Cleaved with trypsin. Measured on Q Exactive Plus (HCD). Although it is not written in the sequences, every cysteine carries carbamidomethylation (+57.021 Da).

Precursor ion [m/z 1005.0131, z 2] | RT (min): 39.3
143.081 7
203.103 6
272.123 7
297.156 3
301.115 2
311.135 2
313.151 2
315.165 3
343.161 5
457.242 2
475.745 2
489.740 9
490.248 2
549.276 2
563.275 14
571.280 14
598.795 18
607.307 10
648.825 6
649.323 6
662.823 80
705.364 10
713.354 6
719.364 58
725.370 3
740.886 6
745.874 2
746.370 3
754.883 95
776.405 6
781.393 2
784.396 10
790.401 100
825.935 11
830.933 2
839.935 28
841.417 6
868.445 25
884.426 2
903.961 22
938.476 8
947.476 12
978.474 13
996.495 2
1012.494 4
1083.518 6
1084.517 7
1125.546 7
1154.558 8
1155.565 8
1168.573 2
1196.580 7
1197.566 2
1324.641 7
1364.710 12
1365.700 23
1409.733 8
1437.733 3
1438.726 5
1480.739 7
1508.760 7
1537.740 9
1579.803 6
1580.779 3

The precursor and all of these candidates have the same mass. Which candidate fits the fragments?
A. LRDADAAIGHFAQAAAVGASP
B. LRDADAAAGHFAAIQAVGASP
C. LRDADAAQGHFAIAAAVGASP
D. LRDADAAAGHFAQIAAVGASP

D. Matched b and y ions by option: 14 for A, 20 for B, 15 for C and 24 for D.

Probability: 99%
Ion assignments: 203.10 (y2 +SP), 1438.73 (y16), 571.28 (b5), 713.35 (b7 +AA), 784.40 (b8 +A), 841.42 (b9 +G), 978.47 (b10 +H), 489.74 (b10++), 1125.55 (b11 +F), 563.28 (b11++), 1196.58 (b12 +A), 598.80 (b12++), 1324.64 (b13 +Q), 662.82 (b13++), 1437.73 (b14 +I), 719.36 (b14++), 1508.76 (b15 +A), 754.88 (b15++), 1579.80 (b16 +A), 790.40 (b16++), 839.94 (b17++ +V), 868.45 (b18++ +G), 903.96 (b19++ +A), 947.48 (b20++ +S), 313.15 (y4-H2O), 745.87 (b15-H2O++), 746.37 (b15-NH3++), 781.39 (b16-H2O++), 830.93 (b17-H2O++), 938.48 (b20-H2O++), 1409.73 (a14), 996.50 (parent-NH3++), 143.08 (AA internal), 315.17 (VGAS internal)